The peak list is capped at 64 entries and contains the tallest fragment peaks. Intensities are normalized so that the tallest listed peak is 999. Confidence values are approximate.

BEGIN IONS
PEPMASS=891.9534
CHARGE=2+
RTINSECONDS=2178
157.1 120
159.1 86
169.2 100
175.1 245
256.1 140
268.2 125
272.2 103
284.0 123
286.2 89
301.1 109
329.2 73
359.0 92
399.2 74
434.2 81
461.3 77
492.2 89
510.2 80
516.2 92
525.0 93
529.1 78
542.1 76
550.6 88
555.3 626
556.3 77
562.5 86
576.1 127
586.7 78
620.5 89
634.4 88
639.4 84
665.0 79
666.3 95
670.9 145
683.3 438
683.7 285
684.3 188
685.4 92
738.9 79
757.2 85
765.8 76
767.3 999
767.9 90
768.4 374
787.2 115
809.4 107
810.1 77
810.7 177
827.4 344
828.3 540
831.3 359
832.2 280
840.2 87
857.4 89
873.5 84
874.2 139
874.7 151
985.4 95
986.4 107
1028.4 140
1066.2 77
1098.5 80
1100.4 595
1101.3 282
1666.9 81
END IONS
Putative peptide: WNNNRNGEDPVAIRK (99%)
PTMs: none
Calculated monoisotopic mass: 1781.8921 Da
Share of listed intensity explained: 20%
Cleavages seen: 5 of 14
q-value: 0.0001
Protein: Succinate dehydrogenase flavoprotein subunit (sdhA, P0AC43)
Protein positions: 447-461
Measured neutral mass: 1781.892 Da
Residues the ladder does not order: W1-N2, N6-E8, P10-K15
Ions assigned: [(284.0, "b2-NH3"), (286.2, "y2-NH3"), (301.1, "b2"), (399.2, "y3-NH3"), (529.1, "b4"), (666.3, "y6-NH3"), (683.3, "y6"), (985.4, "b8"), (1098.5, "y10"), (1100.4, "b9"), (1101.3, "b9 M+1")]

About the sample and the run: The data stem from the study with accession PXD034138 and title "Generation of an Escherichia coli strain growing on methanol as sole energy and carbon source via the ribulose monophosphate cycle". organism=Escherichia coli. Experimental condition: material: cells. Cleavage enzyme: trypsin. The mass spectrometer was Orbitrap Fusion Lumos. MS2 resolution: low (0.5 m/z tolerance).